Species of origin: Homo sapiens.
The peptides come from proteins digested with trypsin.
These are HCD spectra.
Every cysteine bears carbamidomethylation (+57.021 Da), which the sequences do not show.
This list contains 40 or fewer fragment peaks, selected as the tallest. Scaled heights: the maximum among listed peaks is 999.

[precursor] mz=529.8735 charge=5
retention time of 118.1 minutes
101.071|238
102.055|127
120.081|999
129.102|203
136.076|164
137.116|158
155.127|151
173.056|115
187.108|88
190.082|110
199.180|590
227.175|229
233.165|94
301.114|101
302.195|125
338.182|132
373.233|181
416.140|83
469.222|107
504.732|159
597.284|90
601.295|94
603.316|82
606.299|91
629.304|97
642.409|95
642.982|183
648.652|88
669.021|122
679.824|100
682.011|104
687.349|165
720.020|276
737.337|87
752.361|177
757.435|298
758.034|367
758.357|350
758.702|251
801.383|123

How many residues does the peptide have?
22 residues in total.

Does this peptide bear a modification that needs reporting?
None to report.

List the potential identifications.
LLFNDVQTLKDGRHPQGEQMYR 99%

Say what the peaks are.
* 101.071 = imm Q
* 102.055 = imm E
* 120.081 = imm F
* 136.076 = imm Y
* 173.056 = int. DG
* 199.180 = a2
* 227.175 = b2
* 338.182 = y2
* 469.222 = y3
* 504.732 = y8(2+)
* 597.284 = y4
* 603.316 = b5
* 648.652 = y16(3+)
* 679.824 = y11(2+)
* 720.020 = y18(3+)
* 737.337 = y12(2+)
* 758.034 = y19(3+)
* 801.383 = y13(2+)

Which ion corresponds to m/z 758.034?
m/z 758.034: y19(3+), the last 19 residues (NDVQTLKDGRHPQGEQMYR), charge 3+.